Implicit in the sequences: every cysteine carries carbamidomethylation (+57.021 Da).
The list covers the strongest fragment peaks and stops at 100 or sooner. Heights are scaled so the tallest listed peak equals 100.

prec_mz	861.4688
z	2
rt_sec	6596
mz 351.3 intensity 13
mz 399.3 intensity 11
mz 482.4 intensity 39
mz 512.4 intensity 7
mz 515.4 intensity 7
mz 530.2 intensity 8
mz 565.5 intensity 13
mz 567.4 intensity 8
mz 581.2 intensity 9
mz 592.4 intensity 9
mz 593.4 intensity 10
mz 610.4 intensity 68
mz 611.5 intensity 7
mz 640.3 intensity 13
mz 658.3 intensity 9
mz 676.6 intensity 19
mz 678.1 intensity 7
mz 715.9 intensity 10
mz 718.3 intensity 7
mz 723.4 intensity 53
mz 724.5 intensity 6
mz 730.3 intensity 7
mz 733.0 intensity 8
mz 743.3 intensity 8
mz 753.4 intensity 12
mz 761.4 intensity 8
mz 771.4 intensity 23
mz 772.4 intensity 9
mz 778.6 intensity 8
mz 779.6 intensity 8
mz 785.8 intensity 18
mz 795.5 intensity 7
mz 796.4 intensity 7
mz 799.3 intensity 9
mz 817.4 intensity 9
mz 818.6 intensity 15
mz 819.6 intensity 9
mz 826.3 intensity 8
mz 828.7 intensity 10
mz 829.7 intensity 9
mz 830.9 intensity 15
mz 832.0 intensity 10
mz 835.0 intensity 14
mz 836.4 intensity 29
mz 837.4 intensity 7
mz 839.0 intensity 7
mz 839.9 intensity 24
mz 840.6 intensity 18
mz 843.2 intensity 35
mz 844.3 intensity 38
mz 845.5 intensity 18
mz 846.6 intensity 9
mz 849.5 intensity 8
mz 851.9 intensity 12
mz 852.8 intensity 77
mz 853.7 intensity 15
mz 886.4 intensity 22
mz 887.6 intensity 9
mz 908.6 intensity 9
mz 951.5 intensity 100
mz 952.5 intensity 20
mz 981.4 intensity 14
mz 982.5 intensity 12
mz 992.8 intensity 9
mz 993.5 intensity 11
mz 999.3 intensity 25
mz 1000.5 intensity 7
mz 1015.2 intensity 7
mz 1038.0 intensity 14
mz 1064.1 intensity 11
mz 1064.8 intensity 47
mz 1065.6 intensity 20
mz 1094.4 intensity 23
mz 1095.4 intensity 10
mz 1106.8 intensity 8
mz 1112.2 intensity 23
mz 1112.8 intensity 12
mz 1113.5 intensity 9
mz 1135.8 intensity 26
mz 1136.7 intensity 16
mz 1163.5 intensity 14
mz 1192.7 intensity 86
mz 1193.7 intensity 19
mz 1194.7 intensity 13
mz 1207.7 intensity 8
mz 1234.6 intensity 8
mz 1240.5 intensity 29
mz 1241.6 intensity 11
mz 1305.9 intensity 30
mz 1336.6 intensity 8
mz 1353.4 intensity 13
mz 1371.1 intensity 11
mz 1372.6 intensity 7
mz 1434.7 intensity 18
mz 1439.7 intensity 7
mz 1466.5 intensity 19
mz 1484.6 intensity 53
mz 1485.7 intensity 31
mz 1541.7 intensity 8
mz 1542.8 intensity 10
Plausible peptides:
1. WTELGALDILQMLGR(+6.02) (confidence 98%)
PTMs: a heavy SILAC label on R15
Calculated monoisotopic mass: 1720.9278 Da
Error: -2.7 ppm
Matched intensity: 58%
Cleavages seen: 13 of 14
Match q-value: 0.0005
From protein: U5 small nuclear ribonucleoprotein 200 kDa helicase (Snrnp200, Q6P4T2)
Protein's organism: Mus musculus
Observed mass: 1720.923 Da
Annotated peaks: {"y3": 351.3, "b3-H2O": 399.3, "y4": 482.4, "b4-H2O": 512.4, "b4": 530.2, "y5-H2O": 592.4, "y5-NH3": 593.4, "y5": 610.4, "y5 isotope": 611.5, "b6-H2O": 640.3, "b6": 658.3, "y13²⁺": 718.3, "y6": 723.4, "y6 isotope": 724.5, "b7-H2O": 753.4, "b7": 771.4, "b7 isotope": 772.4, "y7": 836.4, "y7 isotope": 837.4, "precursor-H2O²⁺": 852.8, "b8": 886.4, "b8 isotope": 887.6, "y8": 951.5, "y8 isotope": 952.5, "b9": 999.3, "b9 isotope": 1000.5, "y9": 1064.8, "y9 isotope": 1065.6, "y10": 1135.8, "y10 isotope": 1136.7, "y11": 1192.7, "y11 isotope": 1193.7, "b11": 1240.5, "b11 isotope": 1241.6, "y12": 1305.9, "y13": 1434.7, "b13": 1484.6, "b13 isotope": 1485.7, "b14": 1541.7, "b14 isotope": 1542.8}

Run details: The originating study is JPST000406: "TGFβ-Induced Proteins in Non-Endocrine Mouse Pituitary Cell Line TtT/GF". The sample originates from Mus musculus. Conditions of this sample: strain: TtT/GF; material: cultured cells; silac mix: vehicle (light) and TGFβ (heavy); fraction: fraction 3. Proteins were proteolysed with trypsin. These spectra were measured on LTQ Orbitrap. Fragment m/z values are accurate only to about 0.5.